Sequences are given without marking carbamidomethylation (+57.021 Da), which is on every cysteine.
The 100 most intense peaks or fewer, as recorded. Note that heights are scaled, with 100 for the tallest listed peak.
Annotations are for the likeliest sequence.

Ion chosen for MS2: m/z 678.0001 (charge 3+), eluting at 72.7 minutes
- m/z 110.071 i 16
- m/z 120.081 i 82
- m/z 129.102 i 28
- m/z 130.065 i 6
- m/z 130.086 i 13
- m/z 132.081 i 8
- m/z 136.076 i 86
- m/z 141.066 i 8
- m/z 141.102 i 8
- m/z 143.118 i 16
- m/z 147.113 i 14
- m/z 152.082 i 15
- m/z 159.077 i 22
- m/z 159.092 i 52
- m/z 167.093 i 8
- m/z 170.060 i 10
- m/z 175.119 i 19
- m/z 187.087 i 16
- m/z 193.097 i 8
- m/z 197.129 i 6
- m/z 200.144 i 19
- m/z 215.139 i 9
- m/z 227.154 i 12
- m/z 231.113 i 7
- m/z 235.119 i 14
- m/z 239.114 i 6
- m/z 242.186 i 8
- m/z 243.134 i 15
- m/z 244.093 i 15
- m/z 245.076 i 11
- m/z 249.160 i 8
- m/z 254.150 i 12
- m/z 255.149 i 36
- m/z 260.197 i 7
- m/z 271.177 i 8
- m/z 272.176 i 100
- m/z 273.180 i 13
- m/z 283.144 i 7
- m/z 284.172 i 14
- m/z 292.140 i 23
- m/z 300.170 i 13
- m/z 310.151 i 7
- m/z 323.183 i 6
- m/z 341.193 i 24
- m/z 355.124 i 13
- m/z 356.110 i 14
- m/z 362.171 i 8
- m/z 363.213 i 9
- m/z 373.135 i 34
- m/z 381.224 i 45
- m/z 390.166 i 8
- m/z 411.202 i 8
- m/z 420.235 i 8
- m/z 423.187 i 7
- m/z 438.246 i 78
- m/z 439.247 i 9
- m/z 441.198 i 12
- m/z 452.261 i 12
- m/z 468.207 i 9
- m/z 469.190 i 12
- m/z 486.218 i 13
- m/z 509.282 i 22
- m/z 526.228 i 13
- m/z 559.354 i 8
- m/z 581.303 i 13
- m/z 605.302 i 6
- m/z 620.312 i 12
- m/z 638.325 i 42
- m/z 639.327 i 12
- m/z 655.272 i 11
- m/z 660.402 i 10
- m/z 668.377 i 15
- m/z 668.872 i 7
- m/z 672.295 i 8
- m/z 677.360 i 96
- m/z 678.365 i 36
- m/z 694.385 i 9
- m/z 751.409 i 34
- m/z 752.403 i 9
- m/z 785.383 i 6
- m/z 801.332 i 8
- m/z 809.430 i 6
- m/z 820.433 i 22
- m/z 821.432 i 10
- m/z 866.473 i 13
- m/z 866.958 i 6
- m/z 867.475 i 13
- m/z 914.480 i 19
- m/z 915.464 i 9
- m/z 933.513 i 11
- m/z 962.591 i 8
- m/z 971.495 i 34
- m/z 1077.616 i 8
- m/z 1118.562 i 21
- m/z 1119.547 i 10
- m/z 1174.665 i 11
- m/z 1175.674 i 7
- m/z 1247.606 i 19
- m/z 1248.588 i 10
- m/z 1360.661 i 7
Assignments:
  272.176 a2+
  136.076 imm. Y
  120.081 imm. F
  438.246 y4+
  159.092 imm. W
  638.325 y6+
  751.409 y7+
  373.135 int(QDE)
  971.495 y9+
  341.193 y3+
  509.282 y5+
  1118.562 y10+
  914.480 y8+
  1247.606 y11+
  110.071 imm. H
  244.093 int(QD)
  243.134 int(EI)
  235.119 int(PH)
  355.124 int(QDE-H2O)
  526.228 b4-NH3+
  486.218 int(IQDE)
  273.180 a2+ iso1
  300.170 b2+
  620.312 y6-H2O+
  639.327 y6+ iso1
  245.076 int(DE)
  655.272 b5-NH3+
  363.213 int(PHK)
  439.247 y4+ iso1
  215.139 int(EI-CO)
  411.202 b3-NH3+
  672.295 b5+
  420.235 y4-H2O+
  323.183 y3-H2O+
  785.383 b6+
Top hit: WIQDEIEFGYIEAPHKG [almost certain]
Mods: none
Molecular formula: C95H134N22O28
Monoisotopic mass: 2030.9738 Da
Precursor error: +2.3 ppm
Share of listed intensity explained: 50%
Cleavages seen: 11 of 16
Source protein: Protein-arginine deiminase type-2 (PADI2, Q9Y2J8)
Residues: 348-364
Taxon: Homo sapiens
Observed mass: 2030.978 Da

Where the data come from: The sample analysed here came from Homo sapiens. Sample details: clinical group: histologically normal; time: adult; material: spinal cord; extract: SDS-PAGE gel protein fractionation; method: gel fractionation, LTQ Orbitrap Elite; fraction: 11. The technique used to fragment the peptides was HCD.